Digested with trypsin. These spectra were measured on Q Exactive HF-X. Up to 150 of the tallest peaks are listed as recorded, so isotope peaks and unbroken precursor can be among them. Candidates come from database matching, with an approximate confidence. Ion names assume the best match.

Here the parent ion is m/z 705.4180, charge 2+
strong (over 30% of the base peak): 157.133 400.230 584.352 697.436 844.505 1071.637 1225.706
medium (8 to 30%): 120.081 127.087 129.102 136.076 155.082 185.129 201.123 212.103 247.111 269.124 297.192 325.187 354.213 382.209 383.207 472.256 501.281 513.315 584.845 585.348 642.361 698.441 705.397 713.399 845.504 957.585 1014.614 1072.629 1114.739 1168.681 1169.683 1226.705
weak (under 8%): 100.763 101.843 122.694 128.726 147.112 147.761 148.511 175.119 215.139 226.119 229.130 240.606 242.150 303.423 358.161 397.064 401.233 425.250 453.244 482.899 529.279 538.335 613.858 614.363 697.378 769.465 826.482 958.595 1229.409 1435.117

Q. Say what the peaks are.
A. y8 at 844.505, y4 at 400.230, y6 at 584.352, y7 at 697.436, y13 at 1225.706, y11 at 1071.637, a2 at 157.133, y8 iso1 at 845.504, y10 at 1014.614, y5 at 513.315, y12 at 1168.681, y12++ iso1 at 585.348, immonium F at 120.081, y9 at 957.585, y12++ at 584.845, y13 iso1 at 1226.705, b2 at 185.129, internal-GPG at 212.103, y7 iso1 at 698.441, internal-IGPG at 325.187, internal-PGGLF at 472.256, internal-GP-CO at 127.087, internal-GPGG at 269.124, internal-GP at 155.082, y4-NH3 at 383.207, b8 at 713.399, y12 iso1 at 1169.683, b6 at 453.244, y1 at 175.119, y9 iso1 at 958.595, a6 at 425.250, y2-NH3 at 229.130, b3 at 242.150, b9 at 826.482, internal-PGA at 226.119, y4 iso1 at 401.233

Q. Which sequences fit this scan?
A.
1. AIGPGGLFLALPGAR, high, 99%